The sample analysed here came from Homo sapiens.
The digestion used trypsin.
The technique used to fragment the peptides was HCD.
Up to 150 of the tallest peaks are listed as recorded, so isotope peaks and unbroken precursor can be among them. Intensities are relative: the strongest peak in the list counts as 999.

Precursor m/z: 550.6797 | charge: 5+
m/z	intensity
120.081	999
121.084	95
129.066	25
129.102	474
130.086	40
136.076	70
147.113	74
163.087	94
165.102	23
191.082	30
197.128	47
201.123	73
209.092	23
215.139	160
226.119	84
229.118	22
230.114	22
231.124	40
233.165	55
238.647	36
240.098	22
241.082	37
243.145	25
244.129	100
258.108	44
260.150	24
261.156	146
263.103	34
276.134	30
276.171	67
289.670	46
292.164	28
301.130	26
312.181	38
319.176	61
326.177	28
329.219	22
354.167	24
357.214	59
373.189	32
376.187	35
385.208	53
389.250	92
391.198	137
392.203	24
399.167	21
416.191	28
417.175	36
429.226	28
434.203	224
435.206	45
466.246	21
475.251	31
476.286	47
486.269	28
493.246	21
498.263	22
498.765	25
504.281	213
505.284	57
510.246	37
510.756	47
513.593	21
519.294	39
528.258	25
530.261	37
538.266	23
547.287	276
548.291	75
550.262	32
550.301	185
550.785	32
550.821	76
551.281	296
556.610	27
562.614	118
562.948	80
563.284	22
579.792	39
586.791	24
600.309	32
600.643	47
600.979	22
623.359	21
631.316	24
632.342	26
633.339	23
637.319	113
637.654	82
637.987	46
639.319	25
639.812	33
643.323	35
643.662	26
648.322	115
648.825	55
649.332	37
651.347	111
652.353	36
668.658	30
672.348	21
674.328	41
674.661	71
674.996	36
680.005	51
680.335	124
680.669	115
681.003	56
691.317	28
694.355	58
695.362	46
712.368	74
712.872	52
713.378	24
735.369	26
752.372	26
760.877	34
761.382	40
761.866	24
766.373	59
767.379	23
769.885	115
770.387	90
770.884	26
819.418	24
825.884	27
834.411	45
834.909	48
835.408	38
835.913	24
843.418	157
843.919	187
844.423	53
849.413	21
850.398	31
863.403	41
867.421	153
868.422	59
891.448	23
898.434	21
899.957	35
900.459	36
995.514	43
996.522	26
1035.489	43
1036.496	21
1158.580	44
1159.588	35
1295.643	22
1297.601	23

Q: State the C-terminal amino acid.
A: Lysine (K).

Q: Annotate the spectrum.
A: 147.113 y1 +K | 261.156 y2 +N | 389.250 y3 +K | 504.281 y4 +D | 651.347 y5 +F | 326.177 y5(2+) | 766.373 y6 +D | 867.421 y7 +T | 995.514 y8 +K | 498.263 y8(2+) | 1158.580 y9 +Y | 579.792 y9(2+) | 1295.643 y10 +H | 648.322 y10(2+) | 712.368 y11(2+) +K | 475.251 y11(3+) | 769.885 y12(2+) +D | 513.593 y12(3+) | 843.418 y13(2+) +F | 562.614 y13(3+) | 899.957 y14(2+) +I | 600.309 y14(3+) | 643.323 y15(3+) +E | 191.082 b1 +(+43.01)-F | 319.176 b2 +K | 434.203 b3 +D | 547.287 b4 +I | 694.355 b5 +F | 129.102 y1-H2O | 130.086 y1-NH3 | 243.145 y2-H2O | 244.129 y2-NH3 | 486.269 y4-H2O | 849.413 y7-H2O | 850.398 y7-NH3 | 639.319 y10-H2O(2+) | 639.812 y10-NH3(2+) | 760.877 y12-H2O(2+) | 834.411 y13-H2O(2+) | 891.448 y14-NH3(2+) | 416.191 b3-H2O | 417.175 b3-NH3 | 209.092 b3-NH3(2+) | 530.261 b4-NH3 | 163.087 a1 | 519.294 a4 | 201.123 int DI-CO | 229.118 int DI | 230.114 int QE-CO | 240.098 int QE-H2O | 258.108 int QE | 263.103 int FD | 276.134 int FQ | 292.164 int YK | 301.130 int HY | 357.214 int KDI | 376.187 int DIF | 391.198 int FDK | 429.226 int KHY | 528.258 int FDKH | 120.081 immonium F | 136.076 immonium Y | 121.084 immonium F+i | 392.203 int FDK+i | 435.206 b3+i | 498.765 y8(2+)+i | 505.284 y4+i | 548.291 b4+i | 562.948 y13(3+)+i | 563.284 y13(3+)+2i | 600.643 y14(3+)+i | 600.979 y14(3+)+2i | 643.662 y15(3+)+i | 648.825 y10(2+)+i | 649.332 y10(2+)+2i | 652.353 y5+i | 695.362 b5+i | 712.872 y11(2+)+i | 713.378 y11(2+)+2i | 761.382 y12-H2O(2+)+i | 767.379 y6+i | 770.387 y12(2+)+i | 770.884 y12(2+)+2i | 834.909 y13-H2O(2+)+i | 835.408 y13-H2O(2+)+2i | 835.913 y13-H2O(2+)+3i | 843.919 y13(2+)+i | 844.423 y13(2+)+2i | 868.422 y7+i | 900.459 y14(2+)+i | 996.522 y8+i | 1159.588 y9+i

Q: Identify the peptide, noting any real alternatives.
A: (+43.01)-FKDIFQEIFDKHYKTDFDKNK, probability 99%

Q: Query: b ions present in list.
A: b1, b2, b3, b4 and b5.

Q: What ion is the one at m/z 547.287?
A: The peak at m/z 547.287 belongs to b4, i.e. the first 4 residues (FKDI), charge 1+.

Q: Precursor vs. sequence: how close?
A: The calculated m/z is 550.6782, so the error is +2.7 ppm.

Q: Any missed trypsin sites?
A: 4; cleavage was missed after K2, K11, K14 and K19.